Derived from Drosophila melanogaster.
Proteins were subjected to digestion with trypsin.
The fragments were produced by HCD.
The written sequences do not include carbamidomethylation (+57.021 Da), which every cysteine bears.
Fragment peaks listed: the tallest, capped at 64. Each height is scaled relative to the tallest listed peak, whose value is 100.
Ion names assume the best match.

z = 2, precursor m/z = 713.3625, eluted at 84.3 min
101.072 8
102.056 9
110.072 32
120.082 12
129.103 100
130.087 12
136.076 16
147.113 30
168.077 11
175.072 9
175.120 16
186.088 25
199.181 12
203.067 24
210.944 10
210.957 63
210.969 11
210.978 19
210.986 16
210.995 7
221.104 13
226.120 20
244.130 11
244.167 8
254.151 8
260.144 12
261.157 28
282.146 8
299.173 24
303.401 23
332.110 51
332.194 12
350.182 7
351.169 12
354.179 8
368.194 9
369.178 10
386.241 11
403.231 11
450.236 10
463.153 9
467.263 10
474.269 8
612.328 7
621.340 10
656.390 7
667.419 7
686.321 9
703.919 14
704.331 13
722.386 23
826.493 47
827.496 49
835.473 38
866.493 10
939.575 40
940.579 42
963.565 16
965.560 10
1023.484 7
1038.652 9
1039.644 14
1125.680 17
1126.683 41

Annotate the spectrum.
ion	m/z
y1 +K	147.11
y2 +N	261.16
y3 +A	332.19
y4 +A	403.23
y5 +A	474.27
y6 +F	621.34
y7 +T	722.39
y8 +L	835.47
y9 +K	963.57
y11²⁺ +EM	612.33
b2 +SD	203.07
b3 +E	332.11
b4 +M	463.15
b6 +KL	704.33
b9 +TFA	1023.48
y1-H2O	129.10
y1-NH3	130.09
y2-NH3	244.13
b6-H2O	686.32
a2	175.07
immonium E	102.06
immonium F	120.08

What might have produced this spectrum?
SDEMKLTFAAANK
Confidence in the match: 99%
Other contenders: none found

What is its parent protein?
ATP synthase F(1) complex subunit delta, mitochondrial (ATPsyndelta, Q9W2X6), residues 24 to 36.

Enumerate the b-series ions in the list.
b2, b3, b4, b6 and b9.

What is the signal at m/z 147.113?
m/z 147.113 is due to y1, that is, the last residue (K), charge 1+.